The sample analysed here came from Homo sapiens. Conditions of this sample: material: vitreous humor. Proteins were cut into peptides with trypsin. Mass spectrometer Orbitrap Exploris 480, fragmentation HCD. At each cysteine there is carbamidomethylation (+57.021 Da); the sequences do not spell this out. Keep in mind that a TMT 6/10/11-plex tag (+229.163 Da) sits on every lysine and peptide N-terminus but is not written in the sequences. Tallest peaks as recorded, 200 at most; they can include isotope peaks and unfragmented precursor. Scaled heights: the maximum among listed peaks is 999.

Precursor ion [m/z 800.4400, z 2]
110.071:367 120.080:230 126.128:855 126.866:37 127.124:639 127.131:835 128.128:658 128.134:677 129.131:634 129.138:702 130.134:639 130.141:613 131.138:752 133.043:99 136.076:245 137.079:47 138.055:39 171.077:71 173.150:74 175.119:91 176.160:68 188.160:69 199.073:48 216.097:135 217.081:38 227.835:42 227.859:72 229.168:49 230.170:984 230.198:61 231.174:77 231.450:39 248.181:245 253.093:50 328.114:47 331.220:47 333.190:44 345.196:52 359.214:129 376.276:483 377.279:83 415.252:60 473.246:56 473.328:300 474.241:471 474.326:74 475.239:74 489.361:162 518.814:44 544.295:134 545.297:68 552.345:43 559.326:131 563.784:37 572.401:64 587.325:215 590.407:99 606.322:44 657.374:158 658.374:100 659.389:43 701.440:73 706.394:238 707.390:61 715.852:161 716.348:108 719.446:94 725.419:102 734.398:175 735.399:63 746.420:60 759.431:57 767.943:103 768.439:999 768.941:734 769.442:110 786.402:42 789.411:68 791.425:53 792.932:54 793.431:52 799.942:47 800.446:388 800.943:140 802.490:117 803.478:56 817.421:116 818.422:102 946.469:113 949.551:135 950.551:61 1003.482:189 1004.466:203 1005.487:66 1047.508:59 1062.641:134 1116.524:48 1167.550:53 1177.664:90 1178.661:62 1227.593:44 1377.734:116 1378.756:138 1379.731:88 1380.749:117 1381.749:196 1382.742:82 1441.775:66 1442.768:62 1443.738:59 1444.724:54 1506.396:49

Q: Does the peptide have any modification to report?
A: Yes. Modification entry: oxidation on M5.

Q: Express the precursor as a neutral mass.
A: Multiplying (m/z − 1.00728) by 2 gives a neutral mass of 1598.865 Da.

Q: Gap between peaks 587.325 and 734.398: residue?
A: It works out to 147.073, which fits phenylalanine (F) (residue mass 147.068).

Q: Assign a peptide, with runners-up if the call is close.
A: EDIFM(ox)ETLK
ID confidence: 99%

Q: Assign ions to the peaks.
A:
376.276 y1 +K
489.361 y2 +L
590.407 y3 +T
719.446 y4 +E
359.214 b1 +E
474.241 b2 +D
587.325 b3 +I
734.398 b4 +F
572.401 y3-H2O
701.440 y4-H2O
802.490 y5-CH4SO
949.551 y6-CH4SO
1062.641 y7-CH4SO
1177.664 y8-CH4SO
946.469 b6-CH4SO
331.220 a1
559.326 a3
706.394 a4
768.439 precursor-CH4SO++
120.080 immonium F
230.170 intact tag
126.128 reporter
127.124 reporter
127.131 reporter
128.128 reporter
128.134 reporter
129.131 reporter
129.138 reporter
130.134 reporter
130.141 reporter
131.138 reporter
231.174 intact tag 13C
377.279 y1 13C
735.399 b4 13C
768.941 precursor-CH4SO++ 13C
769.442 precursor-CH4SO++ 13C2
950.551 y6-CH4SO 13C
1178.661 y8-CH4SO 13C